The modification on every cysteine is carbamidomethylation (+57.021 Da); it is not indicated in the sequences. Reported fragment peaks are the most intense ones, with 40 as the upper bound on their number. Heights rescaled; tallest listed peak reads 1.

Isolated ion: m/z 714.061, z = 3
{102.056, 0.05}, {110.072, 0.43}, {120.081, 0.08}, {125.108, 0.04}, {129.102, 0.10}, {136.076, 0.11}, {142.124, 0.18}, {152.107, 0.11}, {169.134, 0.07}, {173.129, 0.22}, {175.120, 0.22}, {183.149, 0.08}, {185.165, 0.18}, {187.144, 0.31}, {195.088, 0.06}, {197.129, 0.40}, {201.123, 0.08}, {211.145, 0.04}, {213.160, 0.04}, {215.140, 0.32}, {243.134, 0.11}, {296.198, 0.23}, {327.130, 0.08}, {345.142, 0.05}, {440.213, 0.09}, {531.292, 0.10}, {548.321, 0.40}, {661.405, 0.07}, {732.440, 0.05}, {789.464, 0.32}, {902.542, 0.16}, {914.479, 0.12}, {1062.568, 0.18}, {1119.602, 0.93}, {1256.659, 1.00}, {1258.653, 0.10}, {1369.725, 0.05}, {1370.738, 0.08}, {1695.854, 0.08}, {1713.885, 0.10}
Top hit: LTVLENTLHGCLGALPLYR
Confidence: very strong, 99%
Formula: C96H158N26O27S | Theoretical neutral mass: 2139.1510 Da | Protein: Phosphonate ABC transporter, ATP-binding protein (HMPREF9195_00025, A0AA87TFW8) | Position in protein: 94-112 | Neutral mass: 2139.161 Da
Peak labels:
mz,ion
175.120,y1
548.321,y4
661.405,y5
732.440,y6
789.464,y7
902.542,y8
1062.568,y9
1119.602,y10
1256.659,y11
1713.885,y15
215.140,b2
531.292,y4-NH3
1695.854,y15-H2O
197.129,b2-H2O
296.198,b3-H2O
187.144,a2
173.129,internal-TV-CO
183.149,internal-LP-CO
185.165,internal-VL-CO
195.088,internal-HG
201.123,internal-TV
211.145,internal-LP
213.160,internal-VL
243.134,internal-LE
327.130,internal-ENT-H2O
345.142,internal-ENT
102.056,imm E
110.072,imm H
136.076,imm Y

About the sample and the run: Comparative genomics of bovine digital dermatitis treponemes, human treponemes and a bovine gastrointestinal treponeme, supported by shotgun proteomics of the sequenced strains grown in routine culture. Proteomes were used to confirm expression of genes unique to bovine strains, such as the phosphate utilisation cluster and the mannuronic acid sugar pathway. Sample conditions: organism: Treponema sp. T19; material: cell pellet. Protease for the digest: trypsin. Data were collected on Q Exactive.